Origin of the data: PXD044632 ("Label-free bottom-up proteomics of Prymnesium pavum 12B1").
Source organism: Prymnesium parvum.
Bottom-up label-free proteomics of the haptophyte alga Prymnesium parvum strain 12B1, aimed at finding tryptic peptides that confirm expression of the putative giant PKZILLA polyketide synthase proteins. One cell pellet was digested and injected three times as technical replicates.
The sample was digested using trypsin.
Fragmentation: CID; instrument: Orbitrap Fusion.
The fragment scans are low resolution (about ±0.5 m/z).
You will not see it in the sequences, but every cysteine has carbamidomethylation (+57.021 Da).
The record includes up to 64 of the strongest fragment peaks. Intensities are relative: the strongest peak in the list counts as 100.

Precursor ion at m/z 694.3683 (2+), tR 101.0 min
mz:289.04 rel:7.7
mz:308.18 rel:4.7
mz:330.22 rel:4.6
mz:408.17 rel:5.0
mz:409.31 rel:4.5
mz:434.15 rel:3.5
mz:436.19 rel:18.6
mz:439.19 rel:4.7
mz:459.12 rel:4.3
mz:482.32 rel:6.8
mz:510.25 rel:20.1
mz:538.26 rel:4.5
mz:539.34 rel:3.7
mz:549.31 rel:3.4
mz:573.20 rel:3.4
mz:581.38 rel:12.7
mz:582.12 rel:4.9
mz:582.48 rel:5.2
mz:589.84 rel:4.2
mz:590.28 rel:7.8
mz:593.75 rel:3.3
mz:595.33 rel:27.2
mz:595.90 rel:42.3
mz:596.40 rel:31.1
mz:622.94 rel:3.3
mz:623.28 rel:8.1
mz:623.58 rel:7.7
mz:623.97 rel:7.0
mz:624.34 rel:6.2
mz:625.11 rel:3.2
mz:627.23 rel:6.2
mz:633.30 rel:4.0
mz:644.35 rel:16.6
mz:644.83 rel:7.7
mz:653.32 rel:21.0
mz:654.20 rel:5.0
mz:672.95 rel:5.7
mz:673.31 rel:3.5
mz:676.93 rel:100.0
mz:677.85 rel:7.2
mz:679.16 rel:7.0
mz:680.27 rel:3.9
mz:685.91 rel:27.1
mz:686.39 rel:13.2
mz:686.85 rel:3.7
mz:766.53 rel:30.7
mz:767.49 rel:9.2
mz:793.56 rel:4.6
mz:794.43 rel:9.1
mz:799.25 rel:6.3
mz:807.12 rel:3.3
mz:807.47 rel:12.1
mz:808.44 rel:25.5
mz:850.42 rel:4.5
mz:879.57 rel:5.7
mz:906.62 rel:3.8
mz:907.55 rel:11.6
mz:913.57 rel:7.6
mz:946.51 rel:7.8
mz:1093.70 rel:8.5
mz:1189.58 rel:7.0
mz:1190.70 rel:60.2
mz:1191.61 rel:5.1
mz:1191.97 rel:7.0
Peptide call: TPPWVIVGEYAR
Probability correct: 0.99
Modified residues: none; Molecular formula: C66H98N16O17; Precursor error: -5.4 ppm; Explained intensity: 14%; Bond coverage: 6 of 11; Source protein: Uncharacterized protein (AB1Y20_012059, A0AB34IME0); Neutral mass: 1386.722 Da; Order not shown by the fragments: P3-W4, I6-V7, E9-R12
Peak annotations:
mz:289.04 rel:7.7 ann:none
mz:308.18 rel:4.7 ann:none
mz:330.22 rel:4.6 ann:none
mz:408.17 rel:5.0 ann:none
mz:409.31 rel:4.5 ann:none
mz:434.15 rel:3.5 ann:none
mz:436.19 rel:18.6 ann:none
mz:439.19 rel:4.7 ann:none
mz:459.12 rel:4.3 ann:none
mz:482.32 rel:6.8 ann:b4
mz:510.25 rel:20.1 ann:none
mz:538.26 rel:4.5 ann:y4
mz:539.34 rel:3.7 ann:none
mz:549.31 rel:3.4 ann:none
mz:573.20 rel:3.4 ann:none
mz:581.38 rel:12.7 ann:b5
mz:582.12 rel:4.9 ann:none
mz:582.48 rel:5.2 ann:none
mz:589.84 rel:4.2 ann:none
mz:590.28 rel:7.8 ann:none
mz:593.75 rel:3.3 ann:none
mz:595.33 rel:27.2 ann:y5
mz:595.90 rel:42.3 ann:none
mz:596.40 rel:31.1 ann:none
mz:622.94 rel:3.3 ann:none
mz:623.28 rel:8.1 ann:none
mz:623.58 rel:7.7 ann:none
mz:623.97 rel:7.0 ann:none
mz:624.34 rel:6.2 ann:none
mz:625.11 rel:3.2 ann:none
mz:627.23 rel:6.2 ann:none
mz:633.30 rel:4.0 ann:none
mz:644.35 rel:16.6 ann:y11²⁺
mz:644.83 rel:7.7 ann:none
mz:653.32 rel:21.0 ann:none
mz:654.20 rel:5.0 ann:none
mz:672.95 rel:5.7 ann:none
mz:673.31 rel:3.5 ann:none
mz:676.93 rel:100.0 ann:none
mz:677.85 rel:7.2 ann:none
mz:679.16 rel:7.0 ann:none
mz:680.27 rel:3.9 ann:none
mz:685.91 rel:27.1 ann:none
mz:686.39 rel:13.2 ann:none
mz:686.85 rel:3.7 ann:none
mz:766.53 rel:30.7 ann:none
mz:767.49 rel:9.2 ann:none
mz:793.56 rel:4.6 ann:b7
mz:794.43 rel:9.1 ann:none
mz:799.25 rel:6.3 ann:none
mz:807.12 rel:3.3 ann:none
mz:807.47 rel:12.1 ann:y7
mz:808.44 rel:25.5 ann:none
mz:850.42 rel:4.5 ann:b8
mz:879.57 rel:5.7 ann:none
mz:906.62 rel:3.8 ann:y8
mz:907.55 rel:11.6 ann:none
mz:913.57 rel:7.6 ann:none
mz:946.51 rel:7.8 ann:none
mz:1093.70 rel:8.5 ann:none
mz:1189.58 rel:7.0 ann:y10
mz:1190.70 rel:60.2 ann:none
mz:1191.61 rel:5.1 ann:none
mz:1191.97 rel:7.0 ann:none